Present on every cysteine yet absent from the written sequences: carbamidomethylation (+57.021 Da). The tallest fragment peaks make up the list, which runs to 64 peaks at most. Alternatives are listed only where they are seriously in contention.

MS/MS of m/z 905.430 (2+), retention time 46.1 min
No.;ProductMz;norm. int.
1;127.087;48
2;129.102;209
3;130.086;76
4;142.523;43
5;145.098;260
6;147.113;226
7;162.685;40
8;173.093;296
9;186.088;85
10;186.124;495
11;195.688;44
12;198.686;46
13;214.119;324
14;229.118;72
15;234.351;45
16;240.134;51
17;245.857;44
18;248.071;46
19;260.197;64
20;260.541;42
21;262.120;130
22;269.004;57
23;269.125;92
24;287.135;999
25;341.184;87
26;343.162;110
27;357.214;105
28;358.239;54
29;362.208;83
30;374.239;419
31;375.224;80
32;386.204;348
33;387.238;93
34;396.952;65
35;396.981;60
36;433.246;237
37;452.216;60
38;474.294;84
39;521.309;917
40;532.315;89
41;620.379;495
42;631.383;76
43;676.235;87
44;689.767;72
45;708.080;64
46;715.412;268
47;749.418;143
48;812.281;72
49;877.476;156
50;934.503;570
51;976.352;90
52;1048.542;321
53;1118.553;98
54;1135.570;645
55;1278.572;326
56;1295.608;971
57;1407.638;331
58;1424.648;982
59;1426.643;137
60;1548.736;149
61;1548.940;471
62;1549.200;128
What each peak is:
  129.10 y1-H2O
  130.09 y1-NH3
  145.10 a2
  147.11 y1
  173.09 b2
  186.09 internal AN
  186.12 internal NV-CO
  214.12 internal NV
  229.12 internal VE
  248.07 internal CS
  260.20 y2
  262.12 internal FN
  269.13 b3-H2O
  287.14 b3
  343.16 internal NVE
  357.21 y3-NH3
  374.24 y3
  386.20 b4
  521.31 y4
  620.38 y5
  749.42 y6
  877.48 y8
  934.50 y9
  1048.54 y10
  1118.55 y11-NH3
  1135.57 y11
  1278.57 y12-NH3
  1295.61 y12
  1424.65 y13
Best candidate: TANVECSNGGAEVFNLK (confidence 0.99)
Chemical formula: C75H120N22O28S | Theoretical neutral mass: 1808.8363 Da | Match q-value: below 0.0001 | Observed mass: 1808.845 Da | Order not fixed by the main ion series: T1-A2, G10-A11

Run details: Sample conditions: organism: Treponema phagedenis; material: cell pellet. Digestion: trypsin. Acquisition instrument: Q Exactive.